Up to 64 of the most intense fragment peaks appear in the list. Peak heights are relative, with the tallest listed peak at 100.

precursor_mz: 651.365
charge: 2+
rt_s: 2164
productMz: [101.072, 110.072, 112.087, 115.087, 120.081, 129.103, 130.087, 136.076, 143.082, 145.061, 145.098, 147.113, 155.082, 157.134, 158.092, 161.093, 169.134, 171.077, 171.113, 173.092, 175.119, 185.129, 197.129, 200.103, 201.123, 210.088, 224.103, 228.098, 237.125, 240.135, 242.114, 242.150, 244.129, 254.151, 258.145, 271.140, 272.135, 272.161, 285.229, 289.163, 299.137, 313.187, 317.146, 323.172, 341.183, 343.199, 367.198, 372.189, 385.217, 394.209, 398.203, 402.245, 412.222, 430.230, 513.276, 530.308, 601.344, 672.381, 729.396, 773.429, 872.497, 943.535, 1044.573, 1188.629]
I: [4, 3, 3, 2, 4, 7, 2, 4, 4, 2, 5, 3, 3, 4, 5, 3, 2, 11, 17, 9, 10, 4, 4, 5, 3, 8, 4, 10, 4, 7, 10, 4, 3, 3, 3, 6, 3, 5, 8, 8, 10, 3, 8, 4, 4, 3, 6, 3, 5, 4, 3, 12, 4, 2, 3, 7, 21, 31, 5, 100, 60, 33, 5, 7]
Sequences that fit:
- LGSTAVTAAQLGGR - 99%
Mods: none | Molecular formula: C54H96N18O19 | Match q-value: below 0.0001 | From protein: Uncharacterized protein (HMPREF9195_00178, A0AA87TG26) | Protein positions: 408-421
Annotation: immonium Q 101.072; immonium R-17 112.087; internal AA-28 115.087; internal AA 143.082; internal GS 145.061; internal TA-28 145.098; internal TA-18 155.082; y1-17 158.092; b2 171.113; internal TA 173.092; y1 175.119; internal AQ 200.103; internal VT 201.123; b3-18 240.135; internal QL 242.150; internal TAA 244.129; internal TAV-18 254.151; b3 258.145; internal AAQ 271.140; y3-17 272.135; internal TAV 272.161; y3 289.163; internal AQL 313.187; internal GSTA 317.146; b4-18 341.183; internal AVTA 343.199; internal TAAQ 372.189; y4-17 385.217; y4 402.245; b5-18 412.222; b5 430.230; y5-17 513.276; y5 530.308; y6 601.344; y7 672.381; y8 773.429; y9 872.497; y10 943.535; y11 1044.573; y13 1188.629

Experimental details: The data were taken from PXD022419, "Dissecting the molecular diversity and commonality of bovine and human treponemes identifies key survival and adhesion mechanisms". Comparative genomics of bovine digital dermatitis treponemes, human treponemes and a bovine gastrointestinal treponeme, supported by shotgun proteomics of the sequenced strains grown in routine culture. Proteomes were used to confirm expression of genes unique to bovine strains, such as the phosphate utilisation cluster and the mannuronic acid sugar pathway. Conditions of this sample: material: cell pellet. Protein digestion was performed with trypsin. Source instrument: Q Exactive.